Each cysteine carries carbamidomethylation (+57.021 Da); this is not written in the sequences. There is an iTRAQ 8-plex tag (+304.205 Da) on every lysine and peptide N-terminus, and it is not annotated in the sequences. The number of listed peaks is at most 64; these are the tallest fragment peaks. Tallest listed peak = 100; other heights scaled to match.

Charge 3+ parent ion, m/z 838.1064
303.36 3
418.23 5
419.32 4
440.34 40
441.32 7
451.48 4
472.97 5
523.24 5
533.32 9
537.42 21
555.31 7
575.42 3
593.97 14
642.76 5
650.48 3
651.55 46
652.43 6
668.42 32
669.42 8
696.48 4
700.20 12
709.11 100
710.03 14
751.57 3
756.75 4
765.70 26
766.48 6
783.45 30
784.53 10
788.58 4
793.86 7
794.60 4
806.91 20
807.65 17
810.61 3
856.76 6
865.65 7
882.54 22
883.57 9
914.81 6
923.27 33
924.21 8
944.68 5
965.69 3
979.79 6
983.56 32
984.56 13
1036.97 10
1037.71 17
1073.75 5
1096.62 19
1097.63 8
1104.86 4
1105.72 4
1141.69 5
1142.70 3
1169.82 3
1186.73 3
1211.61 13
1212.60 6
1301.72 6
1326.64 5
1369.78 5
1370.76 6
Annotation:
m/z 303.36: y2
m/z 440.34: y3
m/z 555.31: y4
m/z 668.42: y5
m/z 783.45: y6
m/z 882.54: y7
m/z 983.56: y8
m/z 1096.62: y9
m/z 1211.61: y10
m/z 1326.64: y11
m/z 419.32: b1
m/z 575.42: b2
m/z 944.68: b5
m/z 472.97: b5^2
m/z 1073.75: b6
m/z 537.42: b6^2
m/z 1186.73: b7
m/z 593.97: b7^2
m/z 1301.72: b8
m/z 651.55: b8^2
m/z 709.11: b9^2
m/z 765.70: b10^2
m/z 865.65: b12^2
m/z 923.27: b13^2
m/z 979.79: b14^2
m/z 1036.97: b15^2
m/z 1105.72: b16^2
m/z 650.48: y5-H2O
m/z 700.20: b9-H2O^2
m/z 806.91: b11-H2O^2
m/z 788.58: a4
m/z 441.32: y3+i
m/z 669.42: y5+i
m/z 784.53: y6+i
m/z 883.57: y7+i
m/z 984.56: y8+i
m/z 1097.63: y9+i
m/z 1212.60: y10+i
Peptide call: NRLQQELDDLTVDLDHQR - 0.99
Theoretical neutral mass: 2511.2984 Da; Share of listed intensity explained: 78%; Bonds covered: 14 of 17; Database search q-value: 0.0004; Precursor neutral mass: 2511.297 Da

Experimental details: Derived from Rattus rattus. Enzyme: trypsin. Measured on LTQ Orbitrap Velos (CID). Fragment tolerance: 0.5 m/z.